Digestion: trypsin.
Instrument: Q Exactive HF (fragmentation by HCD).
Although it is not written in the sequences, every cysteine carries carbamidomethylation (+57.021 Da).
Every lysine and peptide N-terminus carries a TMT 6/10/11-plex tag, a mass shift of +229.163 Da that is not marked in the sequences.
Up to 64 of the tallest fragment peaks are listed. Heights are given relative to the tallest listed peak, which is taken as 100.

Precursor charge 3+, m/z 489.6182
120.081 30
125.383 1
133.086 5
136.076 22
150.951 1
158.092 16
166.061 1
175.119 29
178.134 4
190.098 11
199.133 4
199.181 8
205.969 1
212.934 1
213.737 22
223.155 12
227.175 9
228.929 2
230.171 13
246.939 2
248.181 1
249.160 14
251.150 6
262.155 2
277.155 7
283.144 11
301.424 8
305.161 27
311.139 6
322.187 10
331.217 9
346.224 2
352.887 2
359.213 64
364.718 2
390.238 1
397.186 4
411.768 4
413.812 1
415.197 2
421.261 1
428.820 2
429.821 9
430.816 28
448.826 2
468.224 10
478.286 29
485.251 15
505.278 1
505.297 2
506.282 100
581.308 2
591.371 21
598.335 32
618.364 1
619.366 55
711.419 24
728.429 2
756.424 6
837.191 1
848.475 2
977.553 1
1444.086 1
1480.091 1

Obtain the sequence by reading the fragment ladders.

A precursor at m/z 489.6182 with charge 3+ means a neutral mass of 1465.833 Da.

y series from the C-terminal end, starting value H2O + H+ (19.018):
y1 175.119: +156.101 = R
y2 322.187: +147.068 = F
y3 485.251: +163.064 = Y
y4 598.335: +113.084 = L/I
y5 711.419: +113.084 = L/I
y6 848.475: +137.056 = H
Whole peptide (MH+) minus the last y ion: 618.37 = an unread stretch

Starting from a proton (1.007), the b series reads from the N-terminus:
b1 359.213: +358.206 = E with the terminal +229.16
b2 506.282: +147.069 = F
b3 619.366: +113.084 = L/I
b4 756.424: +137.058 = H

The peptide in the match is EFIHILYFR, at 1465.828 Da by calculation. These steps cannot tell L from I.

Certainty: 99%
Fragment matches: {"F immonium": 120.081, "Y immonium": 136.076, "y1-NH3": 158.092, "y1": 175.119, "internal IL-CO": 199.181, "internal IH-CO": 223.155, "internal IL": 227.175, "intact tag": 230.171, "internal LY-CO": 249.160, "internal IH": 251.150, "internal LY": 277.155, "internal YF-CO": 283.144, "y2-NH3": 305.161, "internal YF": 311.139, "y2": 322.187, "a1": 331.217, "b1": 359.213, "internal ILY": 390.238, "y3-NH3": 468.224, "a2": 478.286, "y3": 485.251, "b2": 506.282, "y4-NH3": 581.308, "a3": 591.371, "y4": 598.335, "b3": 619.366, "y5": 711.419, "a4": 728.429, "b4": 756.424, "y6": 848.475}